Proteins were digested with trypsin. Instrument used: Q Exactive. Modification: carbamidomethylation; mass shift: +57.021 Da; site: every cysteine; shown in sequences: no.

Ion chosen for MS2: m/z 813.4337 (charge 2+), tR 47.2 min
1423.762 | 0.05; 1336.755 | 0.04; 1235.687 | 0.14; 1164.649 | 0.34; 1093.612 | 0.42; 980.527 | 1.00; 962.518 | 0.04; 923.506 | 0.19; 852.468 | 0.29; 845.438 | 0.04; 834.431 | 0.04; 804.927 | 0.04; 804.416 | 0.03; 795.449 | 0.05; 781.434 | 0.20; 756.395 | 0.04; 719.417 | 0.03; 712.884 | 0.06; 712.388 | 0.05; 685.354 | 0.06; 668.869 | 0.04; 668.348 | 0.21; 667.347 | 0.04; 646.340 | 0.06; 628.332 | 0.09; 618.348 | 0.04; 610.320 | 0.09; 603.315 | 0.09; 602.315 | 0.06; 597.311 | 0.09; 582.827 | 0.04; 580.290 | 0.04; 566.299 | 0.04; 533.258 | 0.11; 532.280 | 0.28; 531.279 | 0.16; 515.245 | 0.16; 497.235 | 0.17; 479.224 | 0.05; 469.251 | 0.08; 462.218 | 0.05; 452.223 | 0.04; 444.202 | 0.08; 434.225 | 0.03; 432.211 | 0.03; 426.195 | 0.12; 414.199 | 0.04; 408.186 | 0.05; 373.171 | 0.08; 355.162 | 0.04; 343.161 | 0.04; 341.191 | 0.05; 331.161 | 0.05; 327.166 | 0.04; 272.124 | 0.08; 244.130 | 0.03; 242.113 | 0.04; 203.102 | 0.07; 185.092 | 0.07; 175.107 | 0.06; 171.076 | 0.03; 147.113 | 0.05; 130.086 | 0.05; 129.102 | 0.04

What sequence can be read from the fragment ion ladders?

Taking the precursor at m/z 813.4337 with its charge of 2+, we get a neutral mass of 1624.853 Da.

y-ion series, C-terminus onward, starting at 19.018 (water plus a proton):
y1 147.113: +128.095 = K
y3 341.191: +194.078 = a gap (could be G + H, in either order)
y4 469.251: +128.060 = Q
y5 597.311: +128.060 = Q
y6 668.348: +71.037 = A
y7 781.434: +113.086 = L/I
y8 852.468: +71.034 = A
y9 923.506: +71.038 = A
y10 980.527: +57.021 = G
y11 1093.612: +113.085 = L/I
y12 1164.649: +71.037 = A
y13 1235.687: +71.038 = A
y15 1423.762: +188.075 = a gap (could be G + M, or S + T, in either order)
Last y ion to whole peptide (MH+): 202.10 = a mass that would fit T + T

The b ladder begins at 1.007 (a proton) and is read from the N-terminus:
b2 203.102: +202.095 = a gap (could be A + M, or T + T, in either order)
b(n) 462.218: +259.116 = a gap (could be C(+57.02) + V, or K + M, or M + Q, in either order)
b(n) 533.258: +71.040 = A
b(n) 646.340: +113.082 = L/I
b(n) 845.438: +199.098 = a gap (could be A + Q, in either order)

Putting the steps together: {202.095}{188.075}AALGAALAQQ{194.078}K. This is not a full sequence. L = Leu or Ile.

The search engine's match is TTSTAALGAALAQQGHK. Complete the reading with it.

TT weighs 202.095, for the gap of 202.095.
ST weighs 188.080, for the gap of 188.075.
GH weighs 194.080, for the gap of 194.078.
Whole peptide: calculated 1624.853 Da, measured 1624.853.

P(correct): 99%
Matched peaks: 147.113 is y1 +K; 341.191 is y3 +GH; 469.251 is y4 +Q; 597.311 is y5 +Q; 668.348 is y6 +A; 781.434 is y7 +L; 852.468 is y8 +A; 923.506 is y9 +A; 980.527 is y10 +G; 1093.612 is y11 +L; 1164.649 is y12 +A; 582.827 is y12(2+); 1235.687 is y13 +A; 618.348 is y13(2+); 668.869 is y14(2+) +T; 1423.762 is y15 +S; 712.388 is y15(2+); 203.102 is b2 +TT; 462.218 is b5 +STA; 533.258 is b6 +A; 646.340 is b7 +L; 845.438 is b10 +GAA; 129.102 is y1-H2O; 130.086 is y1-NH3; 452.223 is y4-NH3; 580.290 is y5-NH3; 185.092 is b2-H2O; 272.124 is b3-H2O; 373.171 is b4-H2O; 515.245 is b6-H2O; 628.332 is b7-H2O; 685.354 is b8-H2O; 756.395 is b9-H2O; 175.107 is a2; 434.225 is a5; 804.927 is precursor-NH3(2+); 244.130 is internal TAA; 331.161 is internal STAA; 712.884 is y15(2+) iso1